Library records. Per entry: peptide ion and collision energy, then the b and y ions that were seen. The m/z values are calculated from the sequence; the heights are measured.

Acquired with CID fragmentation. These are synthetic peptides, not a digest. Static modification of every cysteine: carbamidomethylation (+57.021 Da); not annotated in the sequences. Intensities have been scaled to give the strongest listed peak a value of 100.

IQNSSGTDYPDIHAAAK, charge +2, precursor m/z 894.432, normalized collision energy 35
mass:289.1870 | rel:4 | label:y3
mass:356.1928 | rel:4 | label:b3
mass:360.2242 | rel:8 | label:y4
mass:443.2249 | rel:3 | label:b4
mass:497.2831 | rel:19 | label:y5
mass:530.2569 | rel:2 | label:b5
mass:587.2784 | rel:2 | label:b6
mass:610.3671 | rel:26 | label:y6
mass:629.8068 | rel:2 | label:y12++
mass:673.3228 | rel:5 | label:y13++
mass:688.3260 | rel:3 | label:b7
mass:716.8388 | rel:3 | label:y14++
mass:725.3940 | rel:7 | label:y7
mass:750.3417 | rel:3 | label:b14++
mass:773.8602 | rel:27 | label:y15++
mass:785.8602 | rel:10 | label:b15++
mass:803.3530 | rel:28 | label:b8
mass:821.3788 | rel:10 | label:b16++
mass:822.4468 | rel:100 | label:y8
mass:837.8895 | rel:9 | label:y16++
mass:966.4163 | rel:11 | label:b9
mass:985.5101 | rel:84 | label:y9
mass:1100.5371 | rel:33 | label:y10
mass:1178.4960 | rel:11 | label:b11
mass:1201.5848 | rel:15 | label:y11
mass:1258.6062 | rel:40 | label:y12
mass:1291.5801 | rel:7 | label:b12
mass:1345.6383 | rel:26 | label:y13
mass:1428.6390 | rel:11 | label:b13
mass:1432.6703 | rel:15 | label:y14
mass:1499.6761 | rel:8 | label:b14
mass:1546.7133 | rel:23 | label:y15
mass:1570.7133 | rel:8 | label:b15
mass:1641.7504 | rel:3 | label:b16

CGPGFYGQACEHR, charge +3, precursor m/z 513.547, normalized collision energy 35
mass:175.1190 | rel:2 | label:y1
mass:218.0594 | rel:10 | label:b2
mass:301.1292 | rel:1 | label:y4++
mass:312.1779 | rel:4 | label:y2
mass:315.1122 | rel:3 | label:b3
mass:336.6477 | rel:3 | label:y5++
mass:372.1336 | rel:2 | label:b4
mass:400.6770 | rel:3 | label:y6++
mass:429.1878 | rel:12 | label:y7++
mass:441.2205 | rel:62 | label:y3
mass:519.2020 | rel:4 | label:b5
mass:584.2537 | rel:11 | label:y9++
mass:601.2511 | rel:7 | label:y4
mass:612.7643 | rel:14 | label:y10++
mass:661.2908 | rel:100 | label:y11++
mass:672.2882 | rel:9 | label:y5
mass:682.2654 | rel:5 | label:b6
mass:689.8015 | rel:16 | label:y12++
mass:800.3468 | rel:2 | label:y6
mass:857.3683 | rel:1 | label:y7
mass:867.3454 | rel:2 | label:b8
mass:938.3825 | rel:1 | label:b9

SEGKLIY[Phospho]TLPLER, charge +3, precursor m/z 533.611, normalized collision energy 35
mass:217.0819 | rel:2 | label:b2
mass:258.1448 | rel:14 | label:b5++
mass:304.1616 | rel:1 | label:y2
mass:314.6869 | rel:1 | label:b6++
mass:417.2456 | rel:3 | label:y3
mass:436.2017 | rel:3 | label:b7++
mass:486.7255 | rel:11 | label:b8++
mass:514.2984 | rel:100 | label:y4
mass:515.2824 | rel:22 | label:b5
mass:543.2676 | rel:6 | label:b9++
mass:627.3824 | rel:2 | label:y5
mass:628.3665 | rel:4 | label:b6
mass:691.8758 | rel:12 | label:y11++
mass:728.4301 | rel:2 | label:y6
mass:871.3961 | rel:3 | label:b7
mass:972.4438 | rel:11 | label:b8
mass:1085.5278 | rel:4 | label:b9

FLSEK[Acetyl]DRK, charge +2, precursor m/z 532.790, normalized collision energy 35
mass:261.1598 | rel:14 | label:b2
mass:294.6768 | rel:2 | label:y4++
mass:303.2139 | rel:46 | label:y2
mass:348.1918 | rel:4 | label:b3
mass:359.1981 | rel:2 | label:y5++
mass:402.7141 | rel:73 | label:y6++
mass:418.2408 | rel:9 | label:y3
mass:459.7376 | rel:34 | label:b7++
mass:477.2344 | rel:3 | label:b4
mass:588.3464 | rel:17 | label:y4
mass:647.3399 | rel:2 | label:b5
mass:717.3890 | rel:15 | label:y5
mass:762.3668 | rel:30 | label:b6
mass:804.4210 | rel:100 | label:y6
mass:917.5051 | rel:4 | label:y7
mass:918.4680 | rel:10 | label:b7

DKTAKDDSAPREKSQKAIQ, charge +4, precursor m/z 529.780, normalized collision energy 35
mass:244.1292 | rel:6 | label:b2
mass:260.1605 | rel:2 | label:y2
mass:330.1716 | rel:2 | label:b6++
mass:337.6952 | rel:2 | label:y6++
mass:345.1768 | rel:2 | label:b3
mass:387.6851 | rel:3 | label:b7++
mass:395.8668 | rel:5 | label:b11+++
mass:416.2140 | rel:4 | label:b4
mass:419.2421 | rel:2 | label:y11+++
mass:431.2010 | rel:1 | label:b8++
mass:448.2528 | rel:62 | label:y12+++
mass:459.2926 | rel:3 | label:y4
mass:466.7196 | rel:2 | label:b9++
mass:481.5793 | rel:63 | label:b13+++
mass:486.5951 | rel:23 | label:y13+++
mass:510.5900 | rel:16 | label:b14+++
mass:515.2460 | rel:8 | label:b10++
mass:544.3090 | rel:3 | label:b5
mass:567.6357 | rel:15 | label:y15+++
mass:587.3511 | rel:3 | label:y5
mass:591.3148 | rel:22 | label:y16+++
mass:592.8409 | rel:24 | label:y10++
mass:595.9745 | rel:21 | label:b16+++
mass:619.6536 | rel:41 | label:b17+++
mass:624.9973 | rel:100 | label:y17+++
mass:628.3595 | rel:16 | label:y11++
mass:657.8179 | rel:41 | label:b12++
mass:659.3359 | rel:4 | label:b6
mass:667.6956 | rel:2 | label:y18+++
mass:671.8755 | rel:21 | label:y12++
mass:674.3832 | rel:3 | label:y6
mass:721.8654 | rel:12 | label:b13++
mass:729.3890 | rel:7 | label:y13++
mass:774.3629 | rel:13 | label:b7
mass:786.9025 | rel:13 | label:y14++
mass:850.9500 | rel:3 | label:y15++

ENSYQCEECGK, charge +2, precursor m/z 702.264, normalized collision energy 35
mass:204.1343 | rel:6 | label:y2
mass:244.0928 | rel:4 | label:b2
mass:331.1248 | rel:8 | label:b3
mass:364.1649 | rel:29 | label:y3
mass:391.6440 | rel:4 | label:y6++
mass:493.2075 | rel:37 | label:y4
mass:494.1881 | rel:18 | label:b4
mass:537.2050 | rel:25 | label:y8++
mass:580.7210 | rel:14 | label:y9++
mass:622.2501 | rel:37 | label:y5
mass:637.7424 | rel:16 | label:y10++
mass:782.2808 | rel:100 | label:y6
mass:910.3394 | rel:71 | label:y7
mass:911.3199 | rel:31 | label:b7
mass:1040.3625 | rel:12 | label:b8
mass:1073.4027 | rel:16 | label:y8
mass:1160.4347 | rel:20 | label:y9
mass:1200.3932 | rel:4 | label:b9
mass:1257.4147 | rel:4 | label:b10

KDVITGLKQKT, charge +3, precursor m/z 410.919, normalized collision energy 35
mass:120.0655 | rel:5 | label:y1
mass:228.6445 | rel:1 | label:b4++
mass:244.1292 | rel:2 | label:b2
mass:248.1605 | rel:2 | label:y2
mass:252.6606 | rel:2 | label:y4++
mass:279.1683 | rel:1 | label:b5++
mass:309.2027 | rel:2 | label:y5++
mass:337.7134 | rel:6 | label:y6++
mass:343.1976 | rel:3 | label:b3
mass:364.2211 | rel:2 | label:b7++
mass:376.2191 | rel:5 | label:y3
mass:388.2372 | rel:7 | label:y7++
mass:428.2686 | rel:1 | label:b8++
mass:444.7793 | rel:11 | label:y8++
mass:456.2816 | rel:13 | label:b4
mass:492.2979 | rel:5 | label:b9++
mass:494.3135 | rel:30 | label:y9++
mass:504.3140 | rel:6 | label:y4
mass:551.8270 | rel:100 | label:y10++
mass:556.3453 | rel:55 | label:b10++
mass:557.3293 | rel:19 | label:b5
mass:614.3508 | rel:3 | label:b6
mass:617.3981 | rel:2 | label:y5
mass:674.4196 | rel:5 | label:y6
mass:727.4349 | rel:2 | label:b7
mass:775.4672 | rel:5 | label:y7
mass:855.5298 | rel:3 | label:b8
mass:888.5513 | rel:1 | label:y8
mass:983.5884 | rel:2 | label:b9

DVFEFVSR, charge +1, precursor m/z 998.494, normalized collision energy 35
mass:362.1711 | rel:3 | label:b3
mass:491.2137 | rel:12 | label:b4
mass:508.2878 | rel:28 | label:y4
mass:637.3304 | rel:3 | label:y5
mass:638.2820 | rel:9 | label:b5
mass:737.3505 | rel:4 | label:b6
mass:784.3988 | rel:5 | label:y6
mass:883.4672 | rel:100 | label:y7

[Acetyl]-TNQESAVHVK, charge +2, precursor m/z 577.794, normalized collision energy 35
mass:246.1812 | rel:18 | label:y2
mass:258.1085 | rel:11 | label:b2
mass:383.2401 | rel:57 | label:y3
mass:385.2138 | rel:2 | label:y7++
mass:386.1670 | rel:13 | label:b3
mass:449.2431 | rel:9 | label:y8++
mass:455.2067 | rel:4 | label:b8++
mass:482.3085 | rel:32 | label:y4
mass:504.7409 | rel:8 | label:b9++
mass:506.2645 | rel:91 | label:y9++
mass:515.2096 | rel:46 | label:b4
mass:553.3456 | rel:35 | label:y5
mass:602.2416 | rel:8 | label:b5
mass:640.3777 | rel:100 | label:y6
mass:673.2787 | rel:13 | label:b6
mass:769.4203 | rel:76 | label:y7
mass:772.3472 | rel:11 | label:b7
mass:897.4789 | rel:14 | label:y8
mass:909.4061 | rel:29 | label:b8
mass:1008.4745 | rel:25 | label:b9
mass:1011.5218 | rel:2 | label:y9

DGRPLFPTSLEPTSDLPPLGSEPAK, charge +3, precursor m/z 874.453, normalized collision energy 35
mass:315.2027 | rel:4 | label:y3
mass:399.7214 | rel:1 | label:y8++
mass:444.2453 | rel:2 | label:y4
mass:448.2478 | rel:19 | label:y9++
mass:504.7899 | rel:2 | label:y10++
mass:531.2773 | rel:2 | label:y5
mass:539.2936 | rel:3 | label:b5
mass:542.7929 | rel:4 | label:b10++
mass:588.2988 | rel:5 | label:y6
mass:607.3142 | rel:21 | label:b11++
mass:655.8406 | rel:1 | label:b12++
mass:656.3432 | rel:1 | label:y13++
mass:686.3621 | rel:17 | label:b6
mass:701.3828 | rel:2 | label:y7
mass:704.8696 | rel:53 | label:y14++
mass:706.3644 | rel:2 | label:b13++
mass:749.8804 | rel:4 | label:b14++
mass:769.3909 | rel:5 | label:y15++
mass:798.4356 | rel:11 | label:y8
mass:807.3939 | rel:18 | label:b15++
mass:825.9329 | rel:2 | label:y16++
mass:863.9360 | rel:100 | label:b16++
mass:884.4625 | rel:2 | label:b8
mass:895.4883 | rel:86 | label:y9
mass:912.4623 | rel:4 | label:b17++
mass:960.9887 | rel:3 | label:b18++
mass:968.4991 | rel:5 | label:y19++
mass:971.4945 | rel:2 | label:b9
mass:1008.5724 | rel:10 | label:y10
mass:1017.5308 | rel:6 | label:b19++
mass:1046.0415 | rel:2 | label:b20++
mass:1084.5786 | rel:5 | label:b10
mass:1089.5575 | rel:5 | label:b21++
mass:1123.5994 | rel:5 | label:y11
mass:1147.1017 | rel:2 | label:y22++
mass:1154.0789 | rel:16 | label:b22++
mass:1210.6313 | rel:5 | label:y12
mass:1213.6212 | rel:32 | label:b11
mass:1225.1523 | rel:1 | label:y23++
mass:1311.6791 | rel:2 | label:y13
mass:1408.7318 | rel:11 | label:y14
mass:1537.7744 | rel:1 | label:y15
mass:1726.8646 | rel:6 | label:b16

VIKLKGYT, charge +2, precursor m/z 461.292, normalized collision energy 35
mass:213.1598 | rel:18 | label:b2
mass:283.1288 | rel:2 | label:y2
mass:340.1503 | rel:2 | label:y3
mass:341.2547 | rel:3 | label:b3
mass:355.2158 | rel:47 | label:y6++
mass:401.7629 | rel:10 | label:b7++
mass:411.7578 | rel:28 | label:y7++
mass:454.3388 | rel:7 | label:b4
mass:468.2453 | rel:7 | label:y4
mass:581.3293 | rel:37 | label:y5
mass:582.4337 | rel:16 | label:b5
mass:639.4552 | rel:2 | label:b6
mass:709.4243 | rel:100 | label:y6
mass:802.5186 | rel:8 | label:b7
mass:822.5084 | rel:5 | label:y7

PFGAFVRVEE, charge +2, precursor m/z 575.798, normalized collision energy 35
mass:245.1284 | rel:16 | label:b2
mass:277.1030 | rel:2 | label:y2
mass:302.1499 | rel:15 | label:b3
mass:373.1870 | rel:18 | label:b4
mass:376.1714 | rel:2 | label:y3
mass:388.2161 | rel:4 | label:b7++
mass:389.7083 | rel:2 | label:y6++
mass:437.7503 | rel:3 | label:b8++
mass:502.2716 | rel:33 | label:b9++
mass:520.2554 | rel:13 | label:b5
mass:527.2719 | rel:4 | label:y9++
mass:532.2725 | rel:24 | label:y4
mass:619.3239 | rel:8 | label:b6
mass:631.3409 | rel:33 | label:y5
mass:775.4250 | rel:6 | label:b7
mass:778.4094 | rel:44 | label:y6
mass:849.4465 | rel:12 | label:y7
mass:874.4934 | rel:8 | label:b8
mass:906.4680 | rel:100 | label:y8
mass:1003.5359 | rel:9 | label:b9
mass:1053.5364 | rel:19 | label:y9